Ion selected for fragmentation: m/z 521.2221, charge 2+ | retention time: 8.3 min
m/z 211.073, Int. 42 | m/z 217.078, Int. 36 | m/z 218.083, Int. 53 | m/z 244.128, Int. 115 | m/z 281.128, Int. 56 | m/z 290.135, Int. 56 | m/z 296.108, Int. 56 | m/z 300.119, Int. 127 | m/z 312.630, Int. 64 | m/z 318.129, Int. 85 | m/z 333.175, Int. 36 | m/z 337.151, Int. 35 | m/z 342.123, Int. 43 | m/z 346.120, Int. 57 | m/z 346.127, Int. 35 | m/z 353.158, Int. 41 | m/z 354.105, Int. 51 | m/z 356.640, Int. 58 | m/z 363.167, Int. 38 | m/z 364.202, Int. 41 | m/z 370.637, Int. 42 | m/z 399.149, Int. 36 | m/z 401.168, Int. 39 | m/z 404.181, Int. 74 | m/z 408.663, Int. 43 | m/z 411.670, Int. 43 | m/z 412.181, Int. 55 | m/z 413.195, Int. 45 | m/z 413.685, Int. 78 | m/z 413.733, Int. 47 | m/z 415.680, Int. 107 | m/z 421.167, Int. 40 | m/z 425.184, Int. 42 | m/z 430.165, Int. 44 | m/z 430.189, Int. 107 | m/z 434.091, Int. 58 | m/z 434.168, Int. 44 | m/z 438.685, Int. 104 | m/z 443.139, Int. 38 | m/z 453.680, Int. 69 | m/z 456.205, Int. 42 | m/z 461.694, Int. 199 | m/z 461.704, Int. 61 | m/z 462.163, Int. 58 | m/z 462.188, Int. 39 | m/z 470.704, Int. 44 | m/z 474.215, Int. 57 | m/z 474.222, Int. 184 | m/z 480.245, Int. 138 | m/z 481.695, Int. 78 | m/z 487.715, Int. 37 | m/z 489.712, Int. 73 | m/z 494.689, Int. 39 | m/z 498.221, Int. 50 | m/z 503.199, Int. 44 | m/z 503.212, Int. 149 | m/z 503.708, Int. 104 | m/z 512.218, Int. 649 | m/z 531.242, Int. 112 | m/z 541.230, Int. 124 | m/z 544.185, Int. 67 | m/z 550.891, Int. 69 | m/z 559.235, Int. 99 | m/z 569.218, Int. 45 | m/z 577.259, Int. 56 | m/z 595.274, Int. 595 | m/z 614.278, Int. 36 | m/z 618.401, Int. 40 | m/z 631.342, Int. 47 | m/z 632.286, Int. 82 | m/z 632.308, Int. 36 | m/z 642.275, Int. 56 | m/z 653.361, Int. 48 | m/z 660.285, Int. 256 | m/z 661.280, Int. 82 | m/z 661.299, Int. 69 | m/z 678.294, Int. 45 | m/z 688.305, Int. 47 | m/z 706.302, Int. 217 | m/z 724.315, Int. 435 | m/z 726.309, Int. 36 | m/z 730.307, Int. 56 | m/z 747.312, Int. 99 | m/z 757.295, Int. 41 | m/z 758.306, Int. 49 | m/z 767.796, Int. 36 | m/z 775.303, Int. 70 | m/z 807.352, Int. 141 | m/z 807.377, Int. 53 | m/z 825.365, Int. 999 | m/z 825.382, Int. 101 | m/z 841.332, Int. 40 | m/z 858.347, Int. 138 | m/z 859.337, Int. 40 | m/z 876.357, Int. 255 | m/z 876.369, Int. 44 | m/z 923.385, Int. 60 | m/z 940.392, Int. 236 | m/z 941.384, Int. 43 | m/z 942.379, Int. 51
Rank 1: TDTEDKGEF
Posterior probability: 0.99
Elemental formula: C43H64N10O20 | Theoretical neutral mass: 1040.4298 Da | Error: -0.2 ppm | Matched intensity: 54% | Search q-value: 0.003 | Measured neutral mass: 1040.430 Da
Interpreted peaks:
b2: 217.08
internal DK: 244.13
a3: 290.14
b3-H2O: 300.12
b3: 318.13
internal DTE: 346.13
y7-H2O²⁺: 404.18
b8-NH3²⁺: 430.17
b8²⁺: 438.69
y8-H2O²⁺: 461.69
y8-NH3²⁺: 462.19
y8²⁺: 470.70
internal TEDK: 474.22
y4: 480.25
parent-H2O²⁺: 512.22
b5-H2O: 544.19
y5-H2O: 577.26
y5: 595.27
y6-H2O: 706.30
y6: 724.32
b7: 747.31
y7-H2O: 807.35
y7: 825.37
b8-H2O: 858.35
b8-NH3: 859.34
b8: 876.36
y8: 940.39

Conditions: Organism: Mus musculus. The sample: material: plasma; extract: endogenous peptide extract. There was no protease digestion in this experiment. Instrument of acquisition: timsTOF HT.